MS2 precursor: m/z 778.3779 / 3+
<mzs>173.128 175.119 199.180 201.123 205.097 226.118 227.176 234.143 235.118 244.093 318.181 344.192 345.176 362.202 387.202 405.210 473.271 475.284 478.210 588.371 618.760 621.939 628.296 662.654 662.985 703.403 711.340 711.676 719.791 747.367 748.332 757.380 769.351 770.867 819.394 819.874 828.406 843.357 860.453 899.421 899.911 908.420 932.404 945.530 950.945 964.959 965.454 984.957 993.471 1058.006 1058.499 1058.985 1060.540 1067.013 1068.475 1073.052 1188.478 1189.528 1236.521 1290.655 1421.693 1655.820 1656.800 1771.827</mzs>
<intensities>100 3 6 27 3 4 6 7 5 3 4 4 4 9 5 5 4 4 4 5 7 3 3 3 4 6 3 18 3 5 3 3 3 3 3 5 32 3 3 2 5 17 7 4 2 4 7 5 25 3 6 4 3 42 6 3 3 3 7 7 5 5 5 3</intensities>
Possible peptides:
- SIFGIC(cam)PHMTEDNKDLIQSK: high, 99%
Modified residues: carbamidomethylation on C6
Calculated monoisotopic mass: 2332.1192 Da
Bond coverage: 13 of 19
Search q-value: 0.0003
Annotated peaks:
- a2+, 173.13
- y18++, 1067.01
- y14++, 828.41
- b2+, 201.12
- y17++, 993.47
- y18+++, 711.68
- y15++, 908.42
- y3+, 362.20
- y11+, 1290.66
- y2+, 234.14
- y16++ 13C, 965.45
- internal-LI-CO, 199.18
- internal-LI, 227.18
- y18-NH3++, 1058.50
- y6+, 703.40
- internal-PH, 235.12
- y14+, 1655.82
- b4+, 405.21
- y12+, 1421.69
- y15-NH3++, 899.91
- y5+, 588.37
- b4-H2O+, 387.20
- y17-NH3++, 984.96
- y3-H2O+, 344.19
- y17+++ 13C, 662.99
- y4+, 475.28
- internal-FGIC(cam), 478.21
- y8+, 945.53
- internal-IFG, 318.18
- y8++, 473.27
- y3-NH3+, 345.18
- y16++, 964.96
- internal-FG, 205.10
- y12++, 711.34
- b7-H2O+, 757.38
- y14-H2O++, 819.39
- y17+++, 662.65
- y18-H2O++, 1058.01
- y13-H2O++, 770.87
- y15-H2O++, 899.42

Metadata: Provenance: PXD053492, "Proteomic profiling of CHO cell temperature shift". Sample origin: Cricetulus griseus. The sample was digested using trypsin. How were the spectra acquired? On Orbitrap Eclipse, using HCD.